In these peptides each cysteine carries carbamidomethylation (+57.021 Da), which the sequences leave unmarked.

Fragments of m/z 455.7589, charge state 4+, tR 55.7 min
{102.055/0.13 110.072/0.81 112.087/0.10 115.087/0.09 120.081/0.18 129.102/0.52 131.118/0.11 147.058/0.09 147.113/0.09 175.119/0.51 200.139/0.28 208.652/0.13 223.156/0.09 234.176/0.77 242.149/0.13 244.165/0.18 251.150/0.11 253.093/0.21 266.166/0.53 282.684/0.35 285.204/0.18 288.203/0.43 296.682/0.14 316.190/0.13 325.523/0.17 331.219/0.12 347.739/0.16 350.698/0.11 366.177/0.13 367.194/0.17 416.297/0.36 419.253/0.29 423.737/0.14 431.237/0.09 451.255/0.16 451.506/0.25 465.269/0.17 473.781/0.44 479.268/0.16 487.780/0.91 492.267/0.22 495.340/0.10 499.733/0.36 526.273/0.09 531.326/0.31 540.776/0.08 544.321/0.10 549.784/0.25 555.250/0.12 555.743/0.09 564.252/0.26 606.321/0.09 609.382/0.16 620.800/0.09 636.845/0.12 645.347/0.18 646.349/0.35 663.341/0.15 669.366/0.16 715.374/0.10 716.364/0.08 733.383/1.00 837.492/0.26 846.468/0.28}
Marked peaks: y1 +R = 175.119, y2 +L = 288.203, y3 +K = 416.297, y3++ = 208.652, y4 +D = 531.326, y4++ = 266.166, y5 +D = 646.349, y6 +S = 733.383, y6++ = 367.194, y7 +L = 846.468, y7++ = 423.737, y8++ +H = 492.267, y9++ +D = 549.784, y10++ +I = 606.321, y11++ +N = 663.341, b2 +RK = 285.204, b4 +PL = 495.340, b5 +N = 609.382, b7 +ID = 837.492, b7++ = 419.253, b8++ +H = 487.780, b8+++ = 325.523, b9++ +L = 544.321, b11++ +SD = 645.347, y3-NH3++ = 200.139, y6-H2O = 715.374, y6-NH3 = 716.364, y9-H2O++ = 540.776, b5-NH3++ = 296.682, b8-NH3++ = 479.268, b11-NH3++ = 636.845, precursor-H2O++++ = 451.255, precursor-NH3++++ = 451.506, int. HL-CO = 223.156, int. HL = 251.150, int. DH = 253.093, int. IDH = 366.177, immonium H = 110.072, immonium R-NH3 = 112.087
Best candidate: RKPLNIDHLSDDKLR (confidence 99%)
Modified residues: none | Molecular formula: C78H134N26O24 | Monoisotopic mass: 1819.0064 Da | Precursor mass error: +0.0 ppm | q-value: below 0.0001 | Protein: Troponin T, fast skeletal muscle (Tnnt3, Q9QZ47) | Residues: 197-211 | Organism: Mus musculus | Observed mass: 1819.006 Da | Order not shown by the fragments: R1-K2, P3-L4

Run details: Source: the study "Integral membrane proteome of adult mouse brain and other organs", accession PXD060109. The biological source of the sample is Mus musculus. Recorded for this sample: genotype: wild type; material: skeletal muscle; extract: integral membrane fraction (carbonate-extracted); time: adult. The digesting enzyme was trypsin.